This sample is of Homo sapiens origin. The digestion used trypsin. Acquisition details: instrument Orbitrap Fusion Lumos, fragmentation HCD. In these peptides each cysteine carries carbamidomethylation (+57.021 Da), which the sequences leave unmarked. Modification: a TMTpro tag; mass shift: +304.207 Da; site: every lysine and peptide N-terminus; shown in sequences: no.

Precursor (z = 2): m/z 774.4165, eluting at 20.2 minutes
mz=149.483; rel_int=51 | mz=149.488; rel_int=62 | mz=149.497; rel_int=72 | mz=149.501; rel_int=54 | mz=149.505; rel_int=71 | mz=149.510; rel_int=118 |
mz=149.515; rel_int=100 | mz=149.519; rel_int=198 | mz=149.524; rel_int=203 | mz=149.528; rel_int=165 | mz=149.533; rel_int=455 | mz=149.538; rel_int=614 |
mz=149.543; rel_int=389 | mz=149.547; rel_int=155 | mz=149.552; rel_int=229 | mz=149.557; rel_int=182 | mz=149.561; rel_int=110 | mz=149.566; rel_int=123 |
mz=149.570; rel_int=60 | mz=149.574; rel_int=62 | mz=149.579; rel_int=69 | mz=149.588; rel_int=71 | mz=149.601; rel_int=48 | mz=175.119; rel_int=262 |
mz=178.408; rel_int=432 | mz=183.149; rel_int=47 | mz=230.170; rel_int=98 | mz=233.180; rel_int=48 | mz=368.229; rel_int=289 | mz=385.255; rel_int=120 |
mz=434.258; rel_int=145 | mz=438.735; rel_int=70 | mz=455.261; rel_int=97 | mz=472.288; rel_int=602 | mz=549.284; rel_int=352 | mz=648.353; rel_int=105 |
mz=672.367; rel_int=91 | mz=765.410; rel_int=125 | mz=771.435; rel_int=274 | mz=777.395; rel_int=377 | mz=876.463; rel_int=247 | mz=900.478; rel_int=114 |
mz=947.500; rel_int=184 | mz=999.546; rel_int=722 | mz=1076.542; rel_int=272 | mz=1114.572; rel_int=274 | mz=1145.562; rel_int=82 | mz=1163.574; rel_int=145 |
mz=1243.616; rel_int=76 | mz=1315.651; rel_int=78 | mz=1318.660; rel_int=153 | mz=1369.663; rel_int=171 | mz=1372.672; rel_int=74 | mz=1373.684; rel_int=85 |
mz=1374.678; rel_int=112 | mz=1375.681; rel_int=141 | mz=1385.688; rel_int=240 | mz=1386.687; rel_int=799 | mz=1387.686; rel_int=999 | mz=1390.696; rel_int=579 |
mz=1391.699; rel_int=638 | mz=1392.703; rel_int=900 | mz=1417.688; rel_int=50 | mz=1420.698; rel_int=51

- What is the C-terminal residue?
  Arginine, written R.

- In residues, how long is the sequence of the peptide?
  Number of residues: 11.

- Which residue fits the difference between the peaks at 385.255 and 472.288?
  Delta = 87.033; match: serine (S) (residue mass 87.032).

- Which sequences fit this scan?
  EDVEVAESPLR
ID confidence: 99%
Also possible: none found

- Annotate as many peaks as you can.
  y1: 175.12
y3: 385.26
y4: 472.29
y6: 672.37
y7: 771.44
y8: 900.48
y9: 999.55
y10: 1114.57
b1: 434.26
b2: 549.28
b3: 648.35
b4: 777.40
b5: 876.46
b6: 947.50
b7: 1076.54
b8: 1163.57
y3-NH3: 368.23
y4-NH3: 455.26
b8-H2O: 1145.56
parent-H2O²⁺: 765.41

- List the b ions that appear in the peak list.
  b1, b2, b3, b4, b5, b6, b7 and b8.

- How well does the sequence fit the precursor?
  Theoretical m/z 774.4154; mass error +1.4 ppm.